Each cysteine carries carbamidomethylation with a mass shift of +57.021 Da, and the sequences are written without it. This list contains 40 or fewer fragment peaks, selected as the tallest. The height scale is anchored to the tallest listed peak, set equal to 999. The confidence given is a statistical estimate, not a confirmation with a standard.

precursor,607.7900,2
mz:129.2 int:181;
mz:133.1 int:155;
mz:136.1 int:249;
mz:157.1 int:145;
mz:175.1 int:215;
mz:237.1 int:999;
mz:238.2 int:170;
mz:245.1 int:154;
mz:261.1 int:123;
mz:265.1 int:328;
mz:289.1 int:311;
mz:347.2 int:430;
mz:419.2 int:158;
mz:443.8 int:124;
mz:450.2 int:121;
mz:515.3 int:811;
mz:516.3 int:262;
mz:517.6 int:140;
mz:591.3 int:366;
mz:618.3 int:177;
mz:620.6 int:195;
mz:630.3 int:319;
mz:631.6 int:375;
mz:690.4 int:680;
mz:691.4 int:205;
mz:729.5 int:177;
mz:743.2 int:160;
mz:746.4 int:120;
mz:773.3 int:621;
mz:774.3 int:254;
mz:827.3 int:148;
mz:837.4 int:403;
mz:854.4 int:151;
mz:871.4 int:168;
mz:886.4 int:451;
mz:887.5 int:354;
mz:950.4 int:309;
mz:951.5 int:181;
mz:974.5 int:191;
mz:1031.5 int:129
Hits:
1. TYIM[+15.9949]VEDTAR - 99%
Theoretical neutral mass: 1213.5649 Da
Precursor error: +0.5 ppm
Backbone bonds with an ion: 6 of 9
Species: Trichodesmium erythraeum
Stretches of unproven order: T1-Y2, E6-D7, T8-A9
Matched peaks: 237.1 a2; 690.4 y6; 347.2 y3; 837.4 y7; 591.3 y5; 265.1 b2; 950.4 y8; 136.1 Imm-Y; 175.1 y1; 691.4 y6 isotope; 419.2 y7^2+; 157.1 y1-H2O

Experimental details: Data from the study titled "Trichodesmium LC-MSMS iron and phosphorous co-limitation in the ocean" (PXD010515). This one is from Trichodesmium erythraeum IMS101. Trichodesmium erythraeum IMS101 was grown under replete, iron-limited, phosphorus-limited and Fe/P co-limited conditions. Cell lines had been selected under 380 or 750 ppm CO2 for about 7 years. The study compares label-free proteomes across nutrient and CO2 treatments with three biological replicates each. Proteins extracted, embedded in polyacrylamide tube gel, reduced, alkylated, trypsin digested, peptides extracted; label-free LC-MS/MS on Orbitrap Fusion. The sample: strain: IMS101. The peptides come from proteins digested with trypsin. Run on Orbitrap Fusion. Low-resolution MS/MS; allow 0.5 m/z on fragment masses.